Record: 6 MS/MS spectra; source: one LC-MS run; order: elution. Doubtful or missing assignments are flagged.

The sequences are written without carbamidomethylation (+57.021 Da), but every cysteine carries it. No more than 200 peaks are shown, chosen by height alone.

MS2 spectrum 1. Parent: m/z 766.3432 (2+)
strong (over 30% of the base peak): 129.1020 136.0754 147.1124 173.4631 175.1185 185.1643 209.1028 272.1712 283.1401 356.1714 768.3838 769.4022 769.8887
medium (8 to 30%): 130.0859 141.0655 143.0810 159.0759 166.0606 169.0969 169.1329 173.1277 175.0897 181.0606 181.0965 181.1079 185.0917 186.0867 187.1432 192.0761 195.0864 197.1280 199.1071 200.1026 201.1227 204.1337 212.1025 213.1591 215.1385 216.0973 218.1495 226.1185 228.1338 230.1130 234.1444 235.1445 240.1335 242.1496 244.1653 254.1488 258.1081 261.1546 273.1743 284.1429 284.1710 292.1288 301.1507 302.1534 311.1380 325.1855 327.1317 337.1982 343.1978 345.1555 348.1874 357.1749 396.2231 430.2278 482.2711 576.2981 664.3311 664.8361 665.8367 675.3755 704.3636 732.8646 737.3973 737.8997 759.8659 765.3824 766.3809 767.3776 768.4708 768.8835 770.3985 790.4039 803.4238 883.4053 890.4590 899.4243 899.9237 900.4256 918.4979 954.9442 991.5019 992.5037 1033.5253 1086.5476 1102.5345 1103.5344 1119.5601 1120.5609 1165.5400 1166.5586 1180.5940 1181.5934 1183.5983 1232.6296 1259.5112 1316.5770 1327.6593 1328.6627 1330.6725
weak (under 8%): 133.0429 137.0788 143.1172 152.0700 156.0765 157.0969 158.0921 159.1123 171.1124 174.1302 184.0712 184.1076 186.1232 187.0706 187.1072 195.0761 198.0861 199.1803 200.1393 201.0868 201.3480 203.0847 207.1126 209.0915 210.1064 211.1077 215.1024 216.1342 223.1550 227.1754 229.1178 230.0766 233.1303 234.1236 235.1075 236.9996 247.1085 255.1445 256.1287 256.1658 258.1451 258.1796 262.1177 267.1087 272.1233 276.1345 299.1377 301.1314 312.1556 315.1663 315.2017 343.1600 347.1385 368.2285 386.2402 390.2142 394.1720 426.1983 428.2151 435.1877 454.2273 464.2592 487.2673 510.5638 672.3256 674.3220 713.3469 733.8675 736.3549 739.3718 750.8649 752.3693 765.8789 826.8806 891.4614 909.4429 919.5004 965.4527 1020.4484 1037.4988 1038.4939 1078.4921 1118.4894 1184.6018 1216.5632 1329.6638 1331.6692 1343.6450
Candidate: unassigned

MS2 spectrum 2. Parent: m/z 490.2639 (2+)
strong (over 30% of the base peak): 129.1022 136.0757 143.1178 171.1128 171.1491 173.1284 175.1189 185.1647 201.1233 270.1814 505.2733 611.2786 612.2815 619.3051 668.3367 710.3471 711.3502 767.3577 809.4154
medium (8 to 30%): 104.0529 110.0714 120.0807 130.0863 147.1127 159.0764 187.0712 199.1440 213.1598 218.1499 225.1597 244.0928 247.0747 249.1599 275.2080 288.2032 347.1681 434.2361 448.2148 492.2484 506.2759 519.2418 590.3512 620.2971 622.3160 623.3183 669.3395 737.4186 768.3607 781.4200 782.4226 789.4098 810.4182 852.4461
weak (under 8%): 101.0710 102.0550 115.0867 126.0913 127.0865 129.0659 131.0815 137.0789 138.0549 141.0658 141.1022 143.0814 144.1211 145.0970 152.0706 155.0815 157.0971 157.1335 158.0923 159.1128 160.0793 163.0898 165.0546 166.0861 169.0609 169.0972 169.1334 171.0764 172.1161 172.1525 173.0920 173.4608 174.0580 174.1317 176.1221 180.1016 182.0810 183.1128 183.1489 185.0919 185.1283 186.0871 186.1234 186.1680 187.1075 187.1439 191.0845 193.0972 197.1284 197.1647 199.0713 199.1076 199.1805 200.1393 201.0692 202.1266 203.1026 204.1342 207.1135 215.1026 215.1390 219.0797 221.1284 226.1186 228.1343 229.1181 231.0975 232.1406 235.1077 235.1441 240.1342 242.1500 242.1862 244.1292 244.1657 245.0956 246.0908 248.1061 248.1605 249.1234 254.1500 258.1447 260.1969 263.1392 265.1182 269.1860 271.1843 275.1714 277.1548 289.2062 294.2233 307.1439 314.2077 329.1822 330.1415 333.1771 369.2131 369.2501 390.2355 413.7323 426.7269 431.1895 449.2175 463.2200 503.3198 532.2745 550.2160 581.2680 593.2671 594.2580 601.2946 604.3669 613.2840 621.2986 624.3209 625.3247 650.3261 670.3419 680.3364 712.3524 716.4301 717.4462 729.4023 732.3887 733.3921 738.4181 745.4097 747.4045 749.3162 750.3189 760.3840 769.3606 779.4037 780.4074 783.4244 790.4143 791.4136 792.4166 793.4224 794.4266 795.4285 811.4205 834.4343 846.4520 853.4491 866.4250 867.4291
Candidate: GIVVYTGDR (95%)
Calculated mass: 978.5134 Da
Order not shown by the fragments: G1-I2, G7-D8
Fragment matches:
ion	m/z
imm Y	136.0757
imm Y 13C	137.0789
a2	143.1178
a2 13C	144.1211
y1-NH3	158.0923
b2	171.1128
b2 13C	172.1161
y1	175.1189
y1 13C	176.1221
a3	242.1862
b3	270.1814
b3 13C	271.1843
y3-NH3	330.1415
y3	347.1681
b4	369.2501
y4-NH3	431.1895
y4	448.2148
y4 13C	449.2175
y5-H2O	593.2671
y5-NH3	594.2580
y5	611.2786
y5 13C	612.2815
y5 13C2	613.2840
y6	710.3471
y6 13C	711.3502
y6 13C2	712.3524
y7	809.4154
y7 13C	810.4182
y7 13C2	811.4205

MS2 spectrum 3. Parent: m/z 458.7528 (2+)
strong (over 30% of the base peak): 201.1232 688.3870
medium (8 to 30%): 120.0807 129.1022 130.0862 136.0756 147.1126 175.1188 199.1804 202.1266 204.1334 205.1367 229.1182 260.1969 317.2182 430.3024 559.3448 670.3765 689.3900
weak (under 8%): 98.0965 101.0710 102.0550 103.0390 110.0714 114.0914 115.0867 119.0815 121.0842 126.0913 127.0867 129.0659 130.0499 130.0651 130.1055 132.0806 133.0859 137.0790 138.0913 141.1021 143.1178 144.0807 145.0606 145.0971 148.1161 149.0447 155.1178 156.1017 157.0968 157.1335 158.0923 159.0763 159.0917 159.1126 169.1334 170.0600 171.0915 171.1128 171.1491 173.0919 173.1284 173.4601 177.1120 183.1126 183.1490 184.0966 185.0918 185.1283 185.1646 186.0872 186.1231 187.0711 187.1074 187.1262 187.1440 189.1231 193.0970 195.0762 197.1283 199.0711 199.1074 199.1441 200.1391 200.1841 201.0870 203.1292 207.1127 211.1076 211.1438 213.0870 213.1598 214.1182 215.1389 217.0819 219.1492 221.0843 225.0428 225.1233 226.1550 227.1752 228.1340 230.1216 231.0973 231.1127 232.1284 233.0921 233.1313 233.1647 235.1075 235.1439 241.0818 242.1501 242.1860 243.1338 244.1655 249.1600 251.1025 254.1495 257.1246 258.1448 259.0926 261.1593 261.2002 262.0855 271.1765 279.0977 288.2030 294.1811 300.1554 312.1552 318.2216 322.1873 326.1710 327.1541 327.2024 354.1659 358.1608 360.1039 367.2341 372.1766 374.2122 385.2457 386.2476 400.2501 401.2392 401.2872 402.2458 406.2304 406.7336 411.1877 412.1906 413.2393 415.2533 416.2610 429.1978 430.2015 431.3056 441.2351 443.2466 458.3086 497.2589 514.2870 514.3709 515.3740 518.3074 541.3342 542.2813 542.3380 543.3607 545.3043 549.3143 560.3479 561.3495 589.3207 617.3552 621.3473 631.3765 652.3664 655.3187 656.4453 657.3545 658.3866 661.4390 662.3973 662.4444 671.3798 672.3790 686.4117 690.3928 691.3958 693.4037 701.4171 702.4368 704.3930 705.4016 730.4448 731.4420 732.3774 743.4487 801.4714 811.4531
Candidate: DLEELGLK (95%)
Calculated mass: 915.4913 Da
Order not shown by the fragments: none
Fragment matches:
ion	m/z
imm E	102.0550
y1-H2O	129.1022
y1-NH3	130.0862
internal LG-CO	143.1178
y1	147.1126
y1 13C	148.1161
internal LG	171.1128
a2	201.1232
a2 13C	202.1266
a2 13C2	203.1292
b2-H2O	211.1076
internal LE-CO	215.1389
internal LE-H2O	225.1233
b2	229.1182
b2 13C	230.1216
internal EE-CO	231.0973
internal EE-H2O	241.0818
y2-H2O	242.1860
internal LE	243.1338
internal EE	259.0926
y2	260.1969
y2 13C	261.2002
internal ELG	300.1554
y3	317.2182
y3 13C	318.2216
internal LEE-H2O	354.1659
b3	358.1608
internal LEE	372.1766
y7++	401.2392
internal ELGL	413.2393
internal EELG	429.1978
internal EELG 13C	430.2015
y4	430.3024
y4 13C	431.3056
y5-H2O	541.3342
y5-H2O 13C	542.3380
y5	559.3448
y5 13C	560.3479
y5 13C2	561.3495
y6-H2O	670.3765
y6-H2O 13C	671.3798
y6-H2O 13C2	672.3790
y6	688.3870
y6 13C	689.3900
y6 13C2	690.3928
y6 13C3	691.3958
y7	801.4714

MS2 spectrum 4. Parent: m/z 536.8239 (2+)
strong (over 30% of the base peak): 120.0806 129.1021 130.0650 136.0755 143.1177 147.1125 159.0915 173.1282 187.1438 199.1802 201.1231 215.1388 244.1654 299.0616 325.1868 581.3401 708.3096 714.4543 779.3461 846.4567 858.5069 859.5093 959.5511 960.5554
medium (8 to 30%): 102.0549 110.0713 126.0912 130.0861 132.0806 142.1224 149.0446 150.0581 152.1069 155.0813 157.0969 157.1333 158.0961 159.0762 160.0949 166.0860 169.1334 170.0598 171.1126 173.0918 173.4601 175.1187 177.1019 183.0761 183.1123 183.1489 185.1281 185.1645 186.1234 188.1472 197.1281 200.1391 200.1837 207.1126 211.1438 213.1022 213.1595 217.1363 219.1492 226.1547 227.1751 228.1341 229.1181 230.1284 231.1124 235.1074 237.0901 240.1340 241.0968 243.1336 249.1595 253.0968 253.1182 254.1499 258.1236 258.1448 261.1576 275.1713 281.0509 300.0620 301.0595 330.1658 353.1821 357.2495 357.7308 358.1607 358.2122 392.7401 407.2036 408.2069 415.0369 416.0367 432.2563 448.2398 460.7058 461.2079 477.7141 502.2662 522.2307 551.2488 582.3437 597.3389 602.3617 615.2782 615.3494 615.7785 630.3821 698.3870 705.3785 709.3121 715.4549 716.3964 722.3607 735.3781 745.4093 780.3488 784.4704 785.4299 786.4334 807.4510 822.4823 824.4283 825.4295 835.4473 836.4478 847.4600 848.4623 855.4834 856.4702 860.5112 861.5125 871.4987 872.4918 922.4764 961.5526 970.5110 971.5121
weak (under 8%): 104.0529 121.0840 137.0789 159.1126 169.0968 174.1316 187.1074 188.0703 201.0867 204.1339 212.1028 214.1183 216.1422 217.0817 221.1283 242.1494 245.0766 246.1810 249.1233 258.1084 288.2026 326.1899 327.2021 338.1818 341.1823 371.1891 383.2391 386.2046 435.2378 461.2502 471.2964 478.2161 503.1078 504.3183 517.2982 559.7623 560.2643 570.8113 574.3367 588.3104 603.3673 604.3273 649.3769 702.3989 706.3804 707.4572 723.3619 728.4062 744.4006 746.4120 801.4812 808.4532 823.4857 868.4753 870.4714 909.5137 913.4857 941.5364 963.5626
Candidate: ITGSPLFLPK (85%); or something unlisted (15%)
Calculated mass: 1071.6328 Da
Order not shown by the fragments: P5-L6
Fragment matches:
ion	m/z
imm F	120.0806
imm F 13C	121.0840
y1-H2O	129.1021
y1-NH3	130.0861
y1	147.1125
a2	187.1438
a2 13C	188.1472
b2-H2O	197.1281
b2	215.1388
b2 13C	216.1422
y2-H2O	226.1547
y2	244.1654
b3-H2O	254.1499
b4-H2O	341.1823
y3	357.2495
y6++	357.7308
internal PLF	358.2122
internal PLFL	471.2964
y4	504.3183
b7-H2O	698.3870
y6	714.4543
y6 13C	715.4549
b7	716.3964
y7	801.4812
y8	858.5069
y8 13C	859.5093
y8 13C2	860.5112
y8 13C3	861.5125
y9-H2O	941.5364
y9	959.5511
y9 13C	960.5554
y9 13C2	961.5526

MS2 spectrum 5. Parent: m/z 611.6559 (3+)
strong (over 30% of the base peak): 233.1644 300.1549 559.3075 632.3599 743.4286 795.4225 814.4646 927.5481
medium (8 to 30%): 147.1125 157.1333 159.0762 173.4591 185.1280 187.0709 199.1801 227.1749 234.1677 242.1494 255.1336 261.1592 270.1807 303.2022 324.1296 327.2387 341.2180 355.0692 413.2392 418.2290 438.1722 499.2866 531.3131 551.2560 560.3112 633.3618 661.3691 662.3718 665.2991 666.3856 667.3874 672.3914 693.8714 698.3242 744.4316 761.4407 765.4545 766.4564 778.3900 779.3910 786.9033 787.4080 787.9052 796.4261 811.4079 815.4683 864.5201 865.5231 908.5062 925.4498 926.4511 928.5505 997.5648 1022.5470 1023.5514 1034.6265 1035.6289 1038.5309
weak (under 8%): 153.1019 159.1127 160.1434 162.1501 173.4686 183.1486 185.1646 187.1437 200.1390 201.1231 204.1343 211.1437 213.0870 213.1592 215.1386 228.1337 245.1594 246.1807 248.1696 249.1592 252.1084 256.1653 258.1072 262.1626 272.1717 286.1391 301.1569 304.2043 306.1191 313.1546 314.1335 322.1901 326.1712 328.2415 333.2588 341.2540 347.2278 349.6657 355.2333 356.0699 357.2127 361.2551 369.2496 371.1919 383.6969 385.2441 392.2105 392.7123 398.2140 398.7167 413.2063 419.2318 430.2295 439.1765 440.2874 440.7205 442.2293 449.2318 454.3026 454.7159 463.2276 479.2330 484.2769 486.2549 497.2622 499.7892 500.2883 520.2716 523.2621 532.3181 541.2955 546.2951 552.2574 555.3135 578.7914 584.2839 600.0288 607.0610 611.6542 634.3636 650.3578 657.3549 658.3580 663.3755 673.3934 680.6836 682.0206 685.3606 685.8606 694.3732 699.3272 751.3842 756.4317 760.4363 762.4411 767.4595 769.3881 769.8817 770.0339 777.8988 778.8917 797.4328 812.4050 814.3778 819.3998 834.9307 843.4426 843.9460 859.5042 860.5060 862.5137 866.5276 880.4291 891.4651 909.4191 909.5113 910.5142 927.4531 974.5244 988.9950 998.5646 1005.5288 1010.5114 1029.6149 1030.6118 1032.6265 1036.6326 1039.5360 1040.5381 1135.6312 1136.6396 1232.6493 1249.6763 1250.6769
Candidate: unassigned

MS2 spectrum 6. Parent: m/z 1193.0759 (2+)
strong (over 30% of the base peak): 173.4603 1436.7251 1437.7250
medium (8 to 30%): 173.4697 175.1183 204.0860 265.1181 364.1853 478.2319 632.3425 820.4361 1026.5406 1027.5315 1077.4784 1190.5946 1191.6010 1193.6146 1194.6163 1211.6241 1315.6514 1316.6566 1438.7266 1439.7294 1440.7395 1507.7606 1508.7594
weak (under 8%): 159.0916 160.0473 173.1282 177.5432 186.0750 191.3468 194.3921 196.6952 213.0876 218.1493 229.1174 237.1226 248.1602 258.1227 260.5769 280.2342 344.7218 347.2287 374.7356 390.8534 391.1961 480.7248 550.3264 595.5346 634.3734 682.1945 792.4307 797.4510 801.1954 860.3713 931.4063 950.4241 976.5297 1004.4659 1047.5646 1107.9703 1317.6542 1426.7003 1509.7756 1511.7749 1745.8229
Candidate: no reliable match

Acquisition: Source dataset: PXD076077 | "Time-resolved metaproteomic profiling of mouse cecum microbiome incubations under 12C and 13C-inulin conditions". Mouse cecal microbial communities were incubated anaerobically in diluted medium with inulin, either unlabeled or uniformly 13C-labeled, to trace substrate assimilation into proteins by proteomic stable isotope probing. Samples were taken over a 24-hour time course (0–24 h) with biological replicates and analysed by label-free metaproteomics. Digestion: trypsin. Fragmentation by HCD; spectra measured on Orbitrap Fusion.